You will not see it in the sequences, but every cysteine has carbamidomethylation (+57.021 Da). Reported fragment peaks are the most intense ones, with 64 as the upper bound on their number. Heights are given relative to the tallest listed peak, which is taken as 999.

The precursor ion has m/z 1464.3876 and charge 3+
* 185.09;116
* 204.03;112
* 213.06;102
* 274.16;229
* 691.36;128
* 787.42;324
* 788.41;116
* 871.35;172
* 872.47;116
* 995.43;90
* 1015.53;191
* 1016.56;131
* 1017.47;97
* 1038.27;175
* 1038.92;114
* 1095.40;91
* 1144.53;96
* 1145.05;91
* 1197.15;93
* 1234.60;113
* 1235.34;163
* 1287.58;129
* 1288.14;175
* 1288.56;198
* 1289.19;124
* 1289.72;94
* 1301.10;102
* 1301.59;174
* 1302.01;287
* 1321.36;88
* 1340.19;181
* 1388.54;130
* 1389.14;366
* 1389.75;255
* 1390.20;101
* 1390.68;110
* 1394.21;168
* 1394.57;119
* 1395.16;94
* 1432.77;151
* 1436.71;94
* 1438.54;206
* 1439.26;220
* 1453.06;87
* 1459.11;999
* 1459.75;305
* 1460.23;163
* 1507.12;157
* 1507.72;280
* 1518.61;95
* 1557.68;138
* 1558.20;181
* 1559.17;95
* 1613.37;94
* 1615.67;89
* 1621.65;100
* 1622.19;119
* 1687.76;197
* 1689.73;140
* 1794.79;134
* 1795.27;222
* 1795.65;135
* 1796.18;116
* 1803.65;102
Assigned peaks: 1389.14 (y25^2+), 787.42 (y7), 274.16 (y2), 1438.54 (y26^2+), 1015.53 (y9), 1038.27 (y18^2+), 1288.14 (y23^2+), 871.35 (y15^2+), 1507.12 (y27^2+), 1557.68 (y28^2+), 1016.56 (y9 iso1), 691.36 (b6), 788.41 (y7 iso1), 185.09 (a2), 1234.60 (y33^3+), 213.06 (b2), 1621.65 (y29^2+), 1144.53 (y20^2+), 1615.67 (b14)
Suggested sequence: VLYDAELSQMQTHVSDTSVVLSMDNNRNLDLDSIIAEVR - fairly confident, 90%
Modifications: none; Chemical formula: C185H304N52O67S2; Calculated mass: 4390.1421 Da; Mass error: -0.3 ppm; Explained intensity: 30%; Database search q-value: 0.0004; Protein's organism: Homo sapiens; Measured neutral mass: 4390.141 Da; Order not shown by the fragments: V1-L2, Y3-E6, L7-M10, S15-D16, T17-V19, V20-L21, S22-D24, N25-D30, L31-D32, S33-E37, V38-R39

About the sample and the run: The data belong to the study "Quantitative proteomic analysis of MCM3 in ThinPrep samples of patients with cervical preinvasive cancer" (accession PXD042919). Source species: Homo sapiens. Experimental condition: material: cervical cytology cells (ThinPrep liquid-based sample); method: Orbitrap Fusion, DDA. Cleavage enzyme: trypsin. Low-resolution MS/MS; allow 0.5 m/z on fragment masses.